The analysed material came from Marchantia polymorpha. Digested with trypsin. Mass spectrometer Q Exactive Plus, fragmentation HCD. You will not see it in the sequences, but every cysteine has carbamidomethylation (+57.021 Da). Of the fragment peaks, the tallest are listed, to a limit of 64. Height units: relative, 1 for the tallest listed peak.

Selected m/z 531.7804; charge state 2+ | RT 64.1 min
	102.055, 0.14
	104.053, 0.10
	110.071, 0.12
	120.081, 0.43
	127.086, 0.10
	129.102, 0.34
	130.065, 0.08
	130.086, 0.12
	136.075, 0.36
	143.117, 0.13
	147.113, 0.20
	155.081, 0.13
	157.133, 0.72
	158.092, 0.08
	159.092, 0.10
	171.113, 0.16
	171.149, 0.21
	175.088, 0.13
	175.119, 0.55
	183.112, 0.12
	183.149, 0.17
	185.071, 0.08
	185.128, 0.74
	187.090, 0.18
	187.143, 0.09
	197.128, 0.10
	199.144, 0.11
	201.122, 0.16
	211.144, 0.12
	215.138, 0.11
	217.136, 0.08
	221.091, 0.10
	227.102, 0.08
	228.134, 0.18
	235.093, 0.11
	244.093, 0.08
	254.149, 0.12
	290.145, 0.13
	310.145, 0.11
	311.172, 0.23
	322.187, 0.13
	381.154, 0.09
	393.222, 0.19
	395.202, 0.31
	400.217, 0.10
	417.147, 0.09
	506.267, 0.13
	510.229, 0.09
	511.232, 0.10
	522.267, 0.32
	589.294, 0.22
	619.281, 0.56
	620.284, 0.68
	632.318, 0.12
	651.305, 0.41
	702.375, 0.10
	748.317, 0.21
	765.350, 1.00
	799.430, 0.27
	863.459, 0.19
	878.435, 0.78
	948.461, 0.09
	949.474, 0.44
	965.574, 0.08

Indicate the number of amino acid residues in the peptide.
It contains 9 residues.

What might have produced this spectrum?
{"LALNEEAFR": "99%"}

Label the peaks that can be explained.
y_1 +R	175.12
y_2 +F	322.19
y_3 +A	393.22
y_4 +E	522.27
y_5 +E	651.31
y_6 +N	765.35
y_7 +L	878.44
y_8 +A	949.47
b_2 +LA	185.13
y_1-NH3	158.09
a_2	157.13
internal LN	228.13
internal NE	244.09
imm. E	102.06
imm. F	120.08

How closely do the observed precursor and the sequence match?
Taking 531.7826 as the calculated m/z, the error equals -4.1 ppm.

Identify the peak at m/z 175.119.
That peak, m/z 175.119, is y_1: the last residue (R), charge 1+.

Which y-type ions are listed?
y1, y2, y3, y4, y5, y6, y7 and y8.